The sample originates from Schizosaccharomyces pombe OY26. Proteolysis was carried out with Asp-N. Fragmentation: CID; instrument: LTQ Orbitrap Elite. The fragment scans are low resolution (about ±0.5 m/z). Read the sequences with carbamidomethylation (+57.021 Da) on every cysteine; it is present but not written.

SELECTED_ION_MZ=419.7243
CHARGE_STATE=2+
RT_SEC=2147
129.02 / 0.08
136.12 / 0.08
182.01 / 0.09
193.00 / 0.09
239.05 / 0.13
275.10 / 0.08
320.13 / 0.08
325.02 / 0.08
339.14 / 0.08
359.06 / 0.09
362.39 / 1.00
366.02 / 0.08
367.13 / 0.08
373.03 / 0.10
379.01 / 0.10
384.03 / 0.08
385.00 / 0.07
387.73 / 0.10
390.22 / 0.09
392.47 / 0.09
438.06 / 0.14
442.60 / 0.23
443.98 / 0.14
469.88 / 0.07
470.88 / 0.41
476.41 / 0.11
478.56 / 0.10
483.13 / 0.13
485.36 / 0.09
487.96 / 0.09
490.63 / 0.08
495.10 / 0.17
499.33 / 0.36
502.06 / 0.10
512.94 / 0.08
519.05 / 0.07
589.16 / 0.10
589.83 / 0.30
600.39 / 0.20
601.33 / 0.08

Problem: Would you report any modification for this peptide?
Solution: None to report.

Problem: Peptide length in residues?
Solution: It has 7 residues.

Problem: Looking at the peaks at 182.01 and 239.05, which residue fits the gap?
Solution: The two peaks differ by 57.04; this matches glycine (G), residue mass 57.02.

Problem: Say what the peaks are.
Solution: 182.01 -> y1 +Y, 239.05 -> y2 +G, 367.13 -> y3 +K, 362.39 -> y6^2 +SRI, 359.06 -> b3 +DSR, 600.39 -> b5 +IK, 136.12 -> immonium Y, 601.33 -> b5 M+1

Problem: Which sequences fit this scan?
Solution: DSRIKGY
Confidence: near certain, 99%